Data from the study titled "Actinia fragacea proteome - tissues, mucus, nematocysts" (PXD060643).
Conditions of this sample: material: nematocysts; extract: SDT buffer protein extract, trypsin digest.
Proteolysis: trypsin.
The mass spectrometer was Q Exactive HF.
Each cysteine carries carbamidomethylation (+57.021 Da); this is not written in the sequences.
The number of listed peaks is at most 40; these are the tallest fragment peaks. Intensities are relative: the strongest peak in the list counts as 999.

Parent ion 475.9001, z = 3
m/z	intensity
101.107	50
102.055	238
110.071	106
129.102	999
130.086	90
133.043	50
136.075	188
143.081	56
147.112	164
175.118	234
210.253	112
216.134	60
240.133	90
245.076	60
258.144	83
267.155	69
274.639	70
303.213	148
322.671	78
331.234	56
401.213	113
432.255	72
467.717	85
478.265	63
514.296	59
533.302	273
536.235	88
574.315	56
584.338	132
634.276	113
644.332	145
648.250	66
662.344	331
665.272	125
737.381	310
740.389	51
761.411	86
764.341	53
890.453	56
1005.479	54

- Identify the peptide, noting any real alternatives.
  KEYDEVETEKR
Confidence in the match: 0.99

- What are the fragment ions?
  a1 at 101.11 | immonium E at 102.06 | immonium Y at 136.08 | y1 at 175.12 | b2-H2O at 240.13 | int(DE) at 245.08 | b2 at 258.14 | y4(2+) at 267.16 | y2 at 303.21 | y5-H2O(2+) at 322.67 | y3 at 432.26 | y4 at 533.30 | b4 at 536.24 | y5-H2O at 644.33 | b5-NH3 at 648.25 | y5 at 662.34 | b5 at 665.27 | y6 at 761.41 | b6 at 764.34 | y7 at 890.45 | y8 at 1005.48

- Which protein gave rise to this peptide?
  Glucosidase 2 subunit beta (LOC116287952, A0A6P8HD93, Actinia tenebrosa), residues 341 to 351.

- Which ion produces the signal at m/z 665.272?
  m/z 665.272, ion b5, the first 5 residues (KEYDE), charge 1+.